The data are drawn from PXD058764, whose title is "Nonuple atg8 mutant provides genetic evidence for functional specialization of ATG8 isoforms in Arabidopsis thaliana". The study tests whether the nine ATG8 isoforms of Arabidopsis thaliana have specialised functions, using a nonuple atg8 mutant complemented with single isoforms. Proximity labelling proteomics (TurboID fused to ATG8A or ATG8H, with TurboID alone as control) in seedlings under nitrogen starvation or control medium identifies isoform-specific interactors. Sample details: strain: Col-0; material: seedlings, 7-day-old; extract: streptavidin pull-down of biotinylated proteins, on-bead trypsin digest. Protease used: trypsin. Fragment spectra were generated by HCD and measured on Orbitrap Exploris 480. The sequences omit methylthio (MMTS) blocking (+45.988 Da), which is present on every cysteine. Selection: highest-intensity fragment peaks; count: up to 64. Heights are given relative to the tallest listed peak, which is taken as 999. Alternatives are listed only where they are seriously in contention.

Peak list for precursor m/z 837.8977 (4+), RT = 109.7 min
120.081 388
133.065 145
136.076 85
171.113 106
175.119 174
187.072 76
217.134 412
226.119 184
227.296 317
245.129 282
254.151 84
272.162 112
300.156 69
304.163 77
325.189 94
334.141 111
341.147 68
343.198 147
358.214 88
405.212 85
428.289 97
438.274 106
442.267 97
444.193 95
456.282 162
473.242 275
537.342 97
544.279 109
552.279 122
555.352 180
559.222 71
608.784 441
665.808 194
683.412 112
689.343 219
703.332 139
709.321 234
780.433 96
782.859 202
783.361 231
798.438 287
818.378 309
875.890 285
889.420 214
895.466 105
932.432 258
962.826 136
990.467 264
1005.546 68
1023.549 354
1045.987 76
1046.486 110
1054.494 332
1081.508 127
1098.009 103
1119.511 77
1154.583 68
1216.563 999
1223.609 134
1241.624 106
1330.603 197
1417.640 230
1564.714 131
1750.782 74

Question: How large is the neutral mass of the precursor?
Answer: Mass (neutral) 3347.562 Da, computed as (m/z − 1.00728) × 4.

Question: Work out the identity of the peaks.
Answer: y1 +R 175.119 | y2 +E 304.163 | y3 +T 405.212 | y4 +F 552.279 | y5 +H 689.343 | y6 +E 818.378 | y7 +A 889.420 | y8 +T 990.467 | y9 +E 1119.511 | y10 +P 1216.563 | y10++ 608.784 | y11 +N 1330.603 | y11++ 665.808 | y12 +S 1417.640 | y12++ 709.321 | y13 +F 1564.714 | y13++ 782.859 | y15 +DA 1750.782 | y15++ 875.890 | y16++ +L 932.432 | y18++ +PF 1054.494 | y18+++ 703.332 | y19++ +S 1098.009 | b2 +LG 171.113 | b3 +T 272.162 | b4 +A 343.198 | b5 +L 456.282 | b6 +V 555.352 | b7 +Q 683.412 | b8 +D 798.438 | b10 +PQ 1023.549 | b11 +M 1154.583 | b12 +S 1241.624 | y18-NH3++ 1045.987 | b3-H2O 254.151 | b4-H2O 325.189 | b5-H2O 438.274 | b6-H2O 537.342 | b8-H2O 780.433 | b10-H2O 1005.546 | b12-H2O 1223.609 | a5 428.289 | int(DA) 187.072 | int(PF-CO) 217.134 | int(PQ) 226.119 | int(PF) 245.129 | int(LDA) 300.156 | int(DAF) 334.141 | int(QDP) 341.147 | int(PFL) 358.214 | int(PQMS) 444.193 | int(PFLD) 473.242 | int(PFLDA) 544.279 | immonium F 120.081 | y13++ isotope 783.361 | y18-NH3++ isotope 1046.486

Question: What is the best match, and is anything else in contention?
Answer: LGTALVQDPQMSPFLDAFSNPETAEHFTER
Certainty: high